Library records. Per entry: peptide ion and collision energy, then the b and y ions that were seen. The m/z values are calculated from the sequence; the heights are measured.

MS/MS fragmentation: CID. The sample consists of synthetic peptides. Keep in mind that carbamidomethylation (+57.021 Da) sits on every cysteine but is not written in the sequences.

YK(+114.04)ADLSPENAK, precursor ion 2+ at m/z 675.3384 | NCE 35
[
218.1499 1 "y(2)"
332.1928 4 "y(3)"
406.2085 24 "b(2)"
461.2354 1 "y(4)"
477.2456 15 "b(3)"
558.2882 34 "y(5)"
592.2725 10 "b(4)"
593.8068 15 "y(10)(2+)"
602.2856 2 "b(10)(2+)"
645.3203 31 "y(6)"
705.3566 15 "b(5)"
758.4043 21 "y(7)"
792.3887 18 "b(6)"
873.4312 32 "y(8)"
944.4683 100 "y(9)"
1018.4840 3 "b(8)"
1132.5270 2 "b(9)"
1203.5641 3 "b(10)"
]

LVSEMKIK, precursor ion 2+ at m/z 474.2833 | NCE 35
[
147.1128 1 "y(1)"
213.1598 16 "b(2)"
260.1969 2 "y(2)"
300.1918 2 "b(3)"
368.2071 16 "y(6)(2+)"
388.2918 2 "y(3)"
417.7413 7 "y(7)(2+)"
429.2344 2 "b(4)"
519.3323 6 "y(4)"
648.3749 5 "y(5)"
688.3698 1 "b(6)"
735.4069 100 "y(6)"
801.4539 6 "b(7)"
834.4753 3 "y(7)"
]

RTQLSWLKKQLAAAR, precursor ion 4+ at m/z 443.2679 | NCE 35
[
159.1002 9 "y(3)(2+)"
175.1190 3 "y(1)"
193.6110 2 "b(3)(2+)"
246.1561 6 "y(2)"
250.1530 1 "b(4)(2+)"
258.1561 3 "b(2)"
293.6690 14 "b(5)(2+)"
317.1932 26 "y(3)"
333.5538 6 "y(9)(3+)"
379.2376 8 "y(7)(2+)"
386.2146 38 "b(3)"
386.7086 11 "b(6)(2+)"
388.2303 34 "y(4)"
395.5803 22 "y(10)(3+)"
424.5909 16 "y(11)(3+)"
461.6137 5 "b(11)(3+)"
462.2856 2 "y(12)(3+)"
485.2928 3 "b(12)(3+)"
499.2987 73 "b(4)"
501.3144 16 "y(5)"
538.6544 2 "y(14)(3+)"
571.3456 14 "b(9)(2+)"
586.3307 25 "b(5)"
592.8668 100 "y(10)(2+)"
629.3729 10 "y(6)"
635.3749 5 "b(10)(2+)"
636.3828 31 "y(11)(2+)"
691.9170 2 "b(11)(2+)"
692.9248 6 "y(12)(2+)"
757.4679 9 "y(7)"
772.4100 10 "b(6)"
885.4941 3 "b(7)"
1013.5891 1 "b(8)"
]

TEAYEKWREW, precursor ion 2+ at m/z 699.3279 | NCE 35
[
231.0975 16 "b(2)"
302.1347 18 "b(3)"
402.7112 4 "y(5)(2+)"
465.1980 5 "b(4)"
467.2325 5 "y(6)(2+)"
490.2408 31 "y(3)"
532.7616 8 "b(8)(2+)"
548.7642 18 "y(7)(2+)"
584.2827 100 "y(8)(2+)"
594.2406 8 "b(5)"
597.2829 34 "b(9)(2+)"
648.8040 8 "y(9)(2+)"
676.3202 88 "y(4)"
722.3356 2 "b(6)"
804.4152 50 "y(5)"
908.4149 10 "b(7)"
933.4577 40 "y(6)"
1064.5160 8 "b(8)"
1096.5210 21 "y(7)"
1167.5582 18 "y(8)"
1193.5586 2 "b(9)"
]

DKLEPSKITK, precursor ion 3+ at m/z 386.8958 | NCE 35
[
147.1128 5 "y(1)"
243.6316 19 "b(4)(2+)"
244.1292 10 "b(2)"
245.1734 3 "y(4)(2+)"
248.1605 5 "y(2)"
335.6740 2 "b(6)(2+)"
337.2158 100 "y(6)(2+)"
357.2133 7 "b(3)"
361.2445 22 "y(3)"
399.7214 3 "b(7)(2+)"
401.7371 3 "y(7)(2+)"
456.2635 5 "b(8)(2+)"
458.2791 83 "y(8)(2+)"
486.2558 34 "b(4)"
489.3395 9 "y(4)"
506.7873 12 "b(9)(2+)"
522.3266 5 "y(9)(2+)"
576.3715 7 "y(5)"
670.3406 2 "b(6)"
673.4243 36 "y(6)"
]

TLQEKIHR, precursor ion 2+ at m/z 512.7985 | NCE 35
[
175.1190 48 "y(1)"
215.1390 21 "b(2)"
277.1821 6 "y(4)(2+)"
312.1779 76 "y(2)"
343.1976 18 "b(3)"
405.7327 76 "y(6)(2+)"
425.2619 100 "y(3)"
425.7427 21 "b(7)(2+)"
462.2747 45 "y(7)(2+)"
472.2402 33 "b(4)"
553.3569 82 "y(4)"
600.3351 9 "b(5)"
682.3995 97 "y(5)"
713.4192 39 "b(6)"
810.4581 100 "y(6)"
850.4781 64 "b(7)"
]

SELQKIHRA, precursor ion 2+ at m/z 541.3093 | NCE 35
[
217.0819 17 "b(2)"
246.1561 9 "y(2)"
293.6634 2 "b(5)(2+)"
330.1660 7 "b(3)"
350.2054 2 "b(6)(2+)"
383.2150 36 "y(3)"
418.7349 1 "b(7)(2+)"
433.2720 45 "y(7)(2+)"
458.2245 8 "b(4)"
496.2990 100 "y(4)"
497.7932 25 "y(8)(2+)"
586.3195 2 "b(5)"
624.3940 19 "y(5)"
699.4036 8 "b(6)"
752.4526 10 "y(6)"
836.4625 5 "b(7)"
865.5366 4 "y(7)"
994.5792 1 "y(8)"
]

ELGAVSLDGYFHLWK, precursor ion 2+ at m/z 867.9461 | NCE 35
[
300.1554 3 "b(3)"
333.1921 17 "y(2)"
371.1925 8 "b(4)"
446.2762 13 "y(3)"
470.2609 14 "b(5)"
533.2612 2 "y(8)(2+)"
557.2930 4 "b(6)"
583.3351 20 "y(4)"
633.3193 12 "y(10)(2+)"
670.3770 5 "b(7)"
682.8535 19 "y(11)(2+)"
718.3721 7 "y(12)(2+)"
730.4035 28 "y(5)"
746.8828 60 "y(13)(2+)"
785.4039 28 "b(8)"
794.8934 5 "b(14)(2+)"
803.4248 10 "y(14)(2+)"
842.4254 4 "b(9)"
893.4669 8 "y(6)"
950.4883 86 "y(7)"
1005.4888 2 "b(10)"
1065.5153 69 "y(8)"
1152.5571 4 "b(11)"
1178.5994 35 "y(9)"
1265.6313 100 "y(10)"
1289.6161 12 "b(12)"
1364.6997 20 "y(11)"
1402.7002 19 "b(13)"
1435.7368 3 "y(12)"
1492.7583 6 "y(13)"
1588.7794 13 "b(14)"
1605.8424 2 "y(14)"
]

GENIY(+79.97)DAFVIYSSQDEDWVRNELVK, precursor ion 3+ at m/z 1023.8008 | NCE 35
[
301.1143 2 "b(3)"
359.2653 2 "y(3)"
414.1983 4 "b(4)"
522.3035 4 "y(8)(2+)"
579.8170 3 "y(9)(2+)"
602.3508 4 "y(5)"
644.3383 3 "y(10)(2+)"
657.2280 5 "b(5)"
701.8517 3 "y(11)(2+)"
758.4519 2 "y(6)"
765.8810 3 "y(12)(2+)"
772.2549 1 "b(6)"
809.3970 15 "y(13)(2+)"
843.2921 7 "b(7)"
852.9130 36 "y(14)(2+)"
857.5203 1 "y(7)"
934.4447 94 "y(15)(2+)"
990.3605 4 "b(8)"
990.9867 100 "y(16)(2+)"
1040.5209 63 "y(17)(2+)"
1043.5996 6 "y(8)"
1089.4288 10 "b(9)"
1114.0552 45 "y(18)(2+)"
1149.5737 25 "y(19)(2+)"
1202.5129 9 "b(10)"
1207.0872 5 "y(20)(2+)"
1291.5472 2 "b(21)(2+)"
1328.6019 99 "y(21)(2+)"
1356.0685 1 "b(22)(2+)"
1385.1440 24 "y(22)(2+)"
1412.6106 1 "b(23)(2+)"
1452.6083 2 "b(12)"
]

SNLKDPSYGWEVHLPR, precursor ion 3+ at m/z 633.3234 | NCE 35
[
202.0822 8 "b(2)"
261.6610 7 "y(4)(2+)"
272.1717 18 "y(2)"
311.1952 5 "y(5)(2+)"
315.1663 7 "b(3)"
375.7165 5 "y(6)(2+)"
385.2558 20 "y(3)"
443.2613 3 "b(4)"
468.7561 8 "y(7)(2+)"
481.7325 8 "b(9)(2+)"
497.2669 15 "y(8)(2+)"
522.3147 32 "y(4)"
558.2882 27 "b(5)"
574.7722 10 "b(10)(2+)"
578.7985 8 "y(9)(2+)"
621.3831 57 "y(5)"
622.3146 17 "y(10)(2+)"
655.3409 2 "b(6)"
670.8409 100 "y(11)(2+)"
688.8277 3 "b(12)(2+)"
728.3544 40 "y(12)(2+)"
742.3730 5 "b(7)"
750.4257 23 "y(6)"
757.3572 20 "b(13)(2+)"
792.4019 38 "y(13)(2+)"
813.8992 15 "b(14)(2+)"
848.9439 18 "y(14)(2+)"
862.4255 10 "b(15)(2+)"
905.4363 8 "b(8)"
936.5050 3 "y(7)"
962.4578 15 "b(9)"
993.5265 8 "y(8)"
1148.5371 3 "b(10)"
1277.5797 3 "b(11)"
]

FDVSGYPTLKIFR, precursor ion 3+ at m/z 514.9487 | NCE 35
[
263.1026 17 "b(2)"
362.1711 5 "b(3)"
437.7791 2 "y(7)(2+)"
449.2031 3 "b(4)"
506.2245 2 "b(5)"
547.8215 25 "y(9)(2+)"
563.3664 1 "y(4)"
591.3375 63 "y(10)(2+)"
640.8717 100 "y(11)(2+)"
698.3852 18 "y(12)(2+)"
874.5509 1 "y(7)"
]

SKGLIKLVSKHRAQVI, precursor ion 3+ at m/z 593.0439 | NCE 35
[
216.1343 9 "b(2)"
231.1703 3 "y(2)"
362.2166 12 "y(6)(2+)"
386.2398 3 "b(4)"
420.2893 1 "b(8)(2+)"
426.2641 3 "y(7)(2+)"
469.7802 5 "y(8)(2+)"
499.3239 6 "b(5)"
519.3143 5 "y(9)(2+)"
527.8528 21 "b(10)(2+)"
575.8564 19 "y(10)(2+)"
586.3671 5 "y(5)"
627.4188 3 "b(6)"
639.9039 8 "y(11)(2+)"
674.4328 4 "b(12)(2+)"
696.4459 15 "y(12)(2+)"
709.9514 4 "b(13)(2+)"
723.4260 29 "y(6)"
740.5029 3 "b(7)"
752.9879 14 "y(13)(2+)"
773.9807 15 "b(14)(2+)"
781.4987 100 "y(14)(2+)"
823.5148 15 "b(15)(2+)"
839.5713 9 "b(8)"
851.5210 3 "y(7)"
926.6033 3 "b(9)"
938.5530 8 "y(8)"
1037.6215 4 "y(9)"
1054.6982 4 "b(10)"
1150.7054 1 "y(10)"
]

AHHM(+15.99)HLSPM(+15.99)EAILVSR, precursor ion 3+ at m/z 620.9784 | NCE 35
[
209.1033 9 "b(2)"
237.6554 1 "y(4)(2+)"
262.1510 6 "y(2)"
294.1974 2 "y(5)(2+)"
315.6319 3 "b(5)(2+)"
346.1622 3 "b(3)"
361.2194 10 "y(3)"
372.1739 6 "b(6)(2+)"
394.2372 3 "y(7)(2+)"
415.6899 11 "b(7)(2+)"
467.7549 5 "y(8)(2+)"
474.3035 16 "y(4)"
493.1976 4 "b(4)"
516.2813 100 "y(9)(2+)"
537.7340 67 "b(9)(2+)"
559.7974 18 "y(10)(2+)"
587.3875 19 "y(5)"
602.2553 10 "b(10)(2+)"
616.3394 6 "y(11)(2+)"
630.2565 5 "b(5)"
637.7739 21 "b(11)(2+)"
658.4246 9 "y(6)"
684.8688 7 "y(12)(2+)"
694.3159 16 "b(12)(2+)"
743.3406 10 "b(6)"
750.8580 13 "b(13)(2+)"
758.3865 10 "y(13)(2+)"
787.4672 15 "y(7)"
800.3922 6 "b(14)(2+)"
826.9160 72 "y(14)(2+)"
830.3726 40 "b(7)"
843.9081 3 "b(15)(2+)"
895.4454 2 "y(15)(2+)"
927.4254 5 "b(8)"
934.5026 4 "y(8)"
1031.5554 10 "y(9)"
1074.4608 4 "b(9)"
1118.5874 5 "y(10)"
]

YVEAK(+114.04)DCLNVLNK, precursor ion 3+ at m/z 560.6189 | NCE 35
[
187.6235 2 "y(3)(2+)"
237.1577 1 "y(4)(2+)"
261.1557 13 "y(2)"
263.1390 24 "b(2)"
350.7213 2 "y(6)(2+)"
353.1819 2 "b(5)(2+)"
374.2398 16 "y(3)"
392.1816 9 "b(3)"
410.6954 5 "b(6)(2+)"
430.7366 9 "y(7)(2+)"
463.2187 9 "b(4)"
473.3082 16 "y(4)"
488.2500 14 "y(8)(2+)"
490.7108 5 "b(7)(2+)"
547.2527 13 "b(8)(2+)"
587.3511 28 "y(5)"
604.2742 5 "b(9)(2+)"
609.3190 22 "y(9)(2+)"
644.8375 44 "y(10)(2+)"
653.8085 11 "b(10)(2+)"
700.4352 97 "y(6)"
705.3566 13 "b(5)"
709.3588 100 "y(11)(2+)"
710.3505 97 "b(11)(2+)"
758.8931 16 "y(12)(2+)"
767.3719 11 "b(12)(2+)"
820.3835 4 "b(6)"
860.4658 4 "y(7)"
975.4928 6 "y(8)"
1093.4983 1 "b(8)"
]